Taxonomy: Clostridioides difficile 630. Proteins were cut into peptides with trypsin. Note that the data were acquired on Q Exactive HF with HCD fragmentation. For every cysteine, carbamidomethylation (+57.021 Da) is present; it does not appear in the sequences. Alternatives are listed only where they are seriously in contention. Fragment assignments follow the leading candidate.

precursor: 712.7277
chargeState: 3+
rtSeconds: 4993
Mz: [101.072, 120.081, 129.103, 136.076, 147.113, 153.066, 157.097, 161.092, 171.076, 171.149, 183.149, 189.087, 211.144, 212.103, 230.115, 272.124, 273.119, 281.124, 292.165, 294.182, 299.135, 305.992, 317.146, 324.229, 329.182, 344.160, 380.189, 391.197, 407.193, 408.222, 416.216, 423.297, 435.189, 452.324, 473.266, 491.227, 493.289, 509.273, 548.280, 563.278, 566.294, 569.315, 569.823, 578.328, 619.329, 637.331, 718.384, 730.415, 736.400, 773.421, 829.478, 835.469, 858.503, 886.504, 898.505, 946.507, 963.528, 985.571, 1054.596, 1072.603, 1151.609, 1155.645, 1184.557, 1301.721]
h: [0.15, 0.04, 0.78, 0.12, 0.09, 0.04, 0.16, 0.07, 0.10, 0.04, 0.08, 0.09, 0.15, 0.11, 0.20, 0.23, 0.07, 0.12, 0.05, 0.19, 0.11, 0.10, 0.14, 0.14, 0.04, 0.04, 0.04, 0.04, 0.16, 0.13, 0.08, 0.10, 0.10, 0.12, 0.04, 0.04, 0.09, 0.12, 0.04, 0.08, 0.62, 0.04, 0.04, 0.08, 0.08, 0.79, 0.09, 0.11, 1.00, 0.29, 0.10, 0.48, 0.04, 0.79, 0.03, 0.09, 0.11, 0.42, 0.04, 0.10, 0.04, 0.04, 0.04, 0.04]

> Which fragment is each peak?
101.072 is immonium Q, 120.081 is immonium F, 129.103 is a2, 136.076 is immonium Y, 147.113 is y1, 157.097 is b2, 161.092 is ST-CO internal, 171.076 is ST-H2O internal, 183.149 is PL-CO internal, 189.087 is ST internal, 211.144 is PL internal, 212.103 is TQ-H2O internal, 230.115 is TQ internal, 272.124 is b3, 273.119 is GTN internal, 292.165 is YK internal, 294.182 is y2, 299.135 is STQ-H2O internal, 317.146 is STQ internal, 324.229 is PLI internal, 329.182 is TQV internal, 391.197 is y3-NH3, 407.193 is a4, 408.222 is y3, 416.216 is VSTQ internal, 423.297 is PLIV internal, 435.189 is b4, 452.324 is KPLI internal, 473.266 is y9-H2O 2+, 493.289 is b9 2+, 509.273 is y4, 548.280 is y5-H2O, 563.278 is b5, 566.294 is y5, 578.328 is b11-H2O 2+, 637.331 is y6, 718.384 is y7-H2O, 730.415 is y14-NH3 2+, 736.400 is y7, 773.421 is b7, 835.469 is y8, 858.503 is a8, 886.504 is b8, 946.507 is y9-NH3, 963.528 is y9, 985.571 is b9, 1054.596 is b10-H2O, 1072.603 is b10, 1151.609 is y11, 1155.645 is b11-H2O, 1301.721 is b12

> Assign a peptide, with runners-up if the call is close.
GVDYKPLIVSTQVVAGTNFK
Confidence in the match: very high
Lower-ranked matches: none

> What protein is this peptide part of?
Cystatin domain-containing protein (CD630_05870, Q189C9), residues 31 to 50.